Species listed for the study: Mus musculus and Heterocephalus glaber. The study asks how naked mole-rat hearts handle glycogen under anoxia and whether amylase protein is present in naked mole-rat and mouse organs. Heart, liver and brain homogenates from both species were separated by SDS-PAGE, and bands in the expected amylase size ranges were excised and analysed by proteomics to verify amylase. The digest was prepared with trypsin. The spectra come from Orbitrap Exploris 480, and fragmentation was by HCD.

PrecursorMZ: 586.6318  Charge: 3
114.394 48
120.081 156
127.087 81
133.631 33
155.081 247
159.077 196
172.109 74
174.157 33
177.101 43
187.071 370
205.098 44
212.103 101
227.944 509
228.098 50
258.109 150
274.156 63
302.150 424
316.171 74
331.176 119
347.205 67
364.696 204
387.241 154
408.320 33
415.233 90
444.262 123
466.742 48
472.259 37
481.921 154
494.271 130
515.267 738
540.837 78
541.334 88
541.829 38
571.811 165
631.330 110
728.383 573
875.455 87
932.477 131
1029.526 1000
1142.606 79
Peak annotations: 120.081 imm F, 127.087 internal GP-CO, 155.081 internal GP, 159.077 a2, 177.101 internal GF-CO, 187.071 b2, 205.098 internal GF, 212.103 internal GPG, 258.109 b3, 302.150 internal PGF, 316.171 y5++, 347.205 y3, 364.696 y6++, 415.233 internal PGFL, 466.742 y8++, 494.271 y4, 515.267 y9++, 571.811 y10++, 631.330 y5, 728.383 y6, 875.455 y7, 932.477 y8, 1029.526 y9, 1142.606 y10
Rank 1: DAAGPGFLPGFPHFATR
Confidence: very strong
Could also be: none
Molecular formula: C83H116N22O21; Theoretical neutral mass: 1756.8685 Da; Share of listed intensity explained: 76%; Bond coverage: 10 of 16